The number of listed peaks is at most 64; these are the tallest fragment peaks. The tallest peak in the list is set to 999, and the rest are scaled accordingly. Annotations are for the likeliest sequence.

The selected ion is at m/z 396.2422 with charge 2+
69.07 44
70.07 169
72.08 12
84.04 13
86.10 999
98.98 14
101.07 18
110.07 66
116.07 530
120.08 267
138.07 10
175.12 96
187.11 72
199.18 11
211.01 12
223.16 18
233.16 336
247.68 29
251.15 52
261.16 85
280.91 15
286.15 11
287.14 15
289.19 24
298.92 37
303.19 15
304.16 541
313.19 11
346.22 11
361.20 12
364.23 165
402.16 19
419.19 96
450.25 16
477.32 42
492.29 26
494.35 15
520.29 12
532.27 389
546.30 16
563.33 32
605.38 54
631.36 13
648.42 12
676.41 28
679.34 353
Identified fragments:
86.10: imm L/I
116.07: y1
70.07: imm P
364.23: b3
187.11: y2
110.07: imm H
605.38: b5
251.15: int LH
477.32: b4
676.41: b6
492.29: int LHIQ
223.16: int LH-CO
101.07: imm Q
450.25: int HIQA
303.19: b5 2+
84.04: imm Q-NH3
648.42: a6
199.18: a2
346.22: b3-H2O
313.19: int IQA
Shortlist:
  ILHIQAP, probability 0.90
Molecular formula: C37H62N10O9; Error: -0.3 ppm; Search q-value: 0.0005; Protein match: Putative PQQ dependent glucose 1-dehydrogenase (NVIE_023630, A0A060HMB7); Organism: Nitrososphaera viennensis; Measured neutral mass: 790.470 Da

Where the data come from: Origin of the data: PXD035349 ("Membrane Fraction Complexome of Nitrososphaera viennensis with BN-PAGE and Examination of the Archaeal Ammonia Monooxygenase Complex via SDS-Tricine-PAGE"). The sample was prepared from Nitrososphaera viennensis EN76. Experimental condition: strain: EN76; material: membrane fraction; medium: freshwater medium with ammonium chloride and pyruvate; setting: continuous bioreactor culture; extract: n-dodecyl-beta-D-maltoside solubilised membrane proteins, gel bands. Proteins were subjected to digestion with trypsin. Source instrument: Q Exactive HF. Fragment m/z values are singly charged equivalents where a charge could be assigned, and as recorded otherwise.